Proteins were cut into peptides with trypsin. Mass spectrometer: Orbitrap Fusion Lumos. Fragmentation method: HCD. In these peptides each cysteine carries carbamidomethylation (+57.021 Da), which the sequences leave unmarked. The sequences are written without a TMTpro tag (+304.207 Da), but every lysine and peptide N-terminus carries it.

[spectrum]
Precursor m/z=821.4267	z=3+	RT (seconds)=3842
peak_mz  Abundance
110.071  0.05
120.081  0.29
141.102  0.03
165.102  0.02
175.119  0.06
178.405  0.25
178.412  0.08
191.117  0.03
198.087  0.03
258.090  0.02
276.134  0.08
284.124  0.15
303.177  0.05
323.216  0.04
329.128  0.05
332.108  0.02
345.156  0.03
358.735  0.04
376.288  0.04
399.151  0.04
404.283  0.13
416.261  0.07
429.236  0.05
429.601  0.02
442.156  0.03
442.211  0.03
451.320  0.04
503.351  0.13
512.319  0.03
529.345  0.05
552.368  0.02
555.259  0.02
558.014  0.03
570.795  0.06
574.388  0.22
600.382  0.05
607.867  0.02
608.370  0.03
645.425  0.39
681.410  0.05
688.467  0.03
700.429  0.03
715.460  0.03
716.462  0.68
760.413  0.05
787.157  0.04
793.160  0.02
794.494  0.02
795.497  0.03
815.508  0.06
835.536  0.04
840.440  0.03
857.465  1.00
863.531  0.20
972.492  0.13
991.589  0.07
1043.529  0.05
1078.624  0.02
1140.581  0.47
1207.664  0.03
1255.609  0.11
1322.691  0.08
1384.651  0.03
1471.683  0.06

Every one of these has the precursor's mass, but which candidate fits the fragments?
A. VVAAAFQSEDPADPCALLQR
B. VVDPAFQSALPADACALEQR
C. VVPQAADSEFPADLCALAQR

Candidate A. Ion matches (b and y): 25 for A, 4 for B and 4 for C.

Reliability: near certain, 99%
Peak annotations: 857.465 y7 | 716.462 b5 | 1140.581 y10 | 645.425 b4 | 120.081 imm F | 574.388 b3 | 863.531 b6 | 284.124 int DPA | 503.351 b2 | 972.492 y8 | 404.283 b1 | 1255.609 y11 | 276.134 int FQ | 1322.691 b10 | 416.261 y3 | 991.589 b7 | 175.119 y1 | 1471.683 y13 | 570.795 y10²⁺ | 429.236 y7²⁺ | 600.382 y5 | 1043.529 y9 | 529.345 y4 | 303.177 y2 | 760.413 y6 | 329.128 int PCA | 835.536 a6 | 399.151 int DPAD | 376.288 a1 | 442.211 int PCAL | 840.440 y7-NH3 | 1384.651 y12 | 345.156 int CAL | 512.319 y4-NH3 | 688.467 a5 | 1207.664 b9 | 332.108 int SED | 1078.624 b8 | 258.090 int PC